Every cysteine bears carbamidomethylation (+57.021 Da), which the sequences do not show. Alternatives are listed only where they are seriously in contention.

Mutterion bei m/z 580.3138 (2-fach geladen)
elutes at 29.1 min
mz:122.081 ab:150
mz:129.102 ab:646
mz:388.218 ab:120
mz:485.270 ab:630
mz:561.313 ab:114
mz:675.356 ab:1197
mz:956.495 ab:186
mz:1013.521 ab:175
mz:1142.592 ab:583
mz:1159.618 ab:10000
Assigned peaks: 388.22 -> y4; 485.27 -> y5; 561.31 -> b4; 675.36 -> b5; 956.50 -> b8; 1013.52 -> b9; 129.10 -> y1-H2O; 1159.62 -> p
Putative IDs:
1. RQIYNPPSGK - 99%
PTMs: none
Error: -1.3 ppm
Explained intensity: 95%
Bonds covered: 5 of 9
Measured neutral mass: 1158.613 Da

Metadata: The biological material was derived from Homo sapiens. Digestion: none; peptides measured without protease treatment. Instrument = Orbitrap Fusion Lumos.